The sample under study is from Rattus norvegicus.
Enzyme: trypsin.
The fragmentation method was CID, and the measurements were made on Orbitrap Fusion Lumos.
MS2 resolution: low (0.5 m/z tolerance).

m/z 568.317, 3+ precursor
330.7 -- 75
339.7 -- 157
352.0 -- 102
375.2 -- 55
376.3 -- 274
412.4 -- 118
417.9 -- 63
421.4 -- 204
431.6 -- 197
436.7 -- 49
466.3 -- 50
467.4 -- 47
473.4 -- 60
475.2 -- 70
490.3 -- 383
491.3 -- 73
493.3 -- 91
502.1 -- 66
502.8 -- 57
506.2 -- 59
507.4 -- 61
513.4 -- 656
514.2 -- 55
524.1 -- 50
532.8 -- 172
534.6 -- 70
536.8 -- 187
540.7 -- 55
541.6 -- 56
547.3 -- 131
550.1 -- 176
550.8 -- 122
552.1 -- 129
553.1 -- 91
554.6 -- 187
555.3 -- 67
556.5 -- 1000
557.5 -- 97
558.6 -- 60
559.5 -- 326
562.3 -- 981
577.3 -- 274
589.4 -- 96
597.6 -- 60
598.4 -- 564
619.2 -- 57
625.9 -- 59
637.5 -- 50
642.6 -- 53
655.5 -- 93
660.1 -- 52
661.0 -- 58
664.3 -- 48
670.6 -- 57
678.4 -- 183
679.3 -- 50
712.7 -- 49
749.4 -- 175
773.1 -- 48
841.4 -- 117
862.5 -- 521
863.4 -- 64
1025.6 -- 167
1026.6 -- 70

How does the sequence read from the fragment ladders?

The precursor, m/z 568.317 with charge state 3+, has neutral mass 1701.929 Da.

Reading from the C-terminal end, the y series starts at water plus a proton (19.018):
y1 376.3: +357.3 = K(+229.16)
y2 490.3: +114.0 = N
y3 577.3: +87.0 = S
y4 678.4: +101.1 = T
y5 841.4: +163.0 = Y
Intact peptide (MH+) less the final y ion: 861.5 = a gap, not read here

With a proton (1.007) as the starting point, the b ladder from the N-terminus reads:
b(n) 749.4: +748.4 = a gap, not read here
b(n) 862.5: +113.1 = L/I
b(n) 1025.6: +163.1 = Y

Sequence with mass gaps: (748.4 Da)LYTSNK(tmt). L stands for leucine or isoleucine, which have the same mass.

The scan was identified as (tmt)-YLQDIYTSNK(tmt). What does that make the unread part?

The gap of 748.4 is (tmt)-YLQD, calculated 748.396.
Whole peptide: calculated 1701.934 Da, measured 1701.929.

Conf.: confident
Annotated peaks: 339.7 is y4++ | 376.3 is y1 | 412.4 is y5-H2O++ | 421.4 is y5++ | 431.6 is b5++ | 490.3 is y2 | 491.3 is y2 M+1 | 513.4 is b6++ | 562.3 is parent-H2O+++ | 577.3 is y3 | 598.4 is b8-H2O++ | 655.5 is b9-H2O++ | 664.3 is b9++ | 678.4 is y4 | 679.3 is y4 M+1 | 749.4 is b4 | 841.4 is y5 | 862.5 is b5 | 863.4 is b5 M+1 | 1025.6 is b6 | 1026.6 is b6 M+1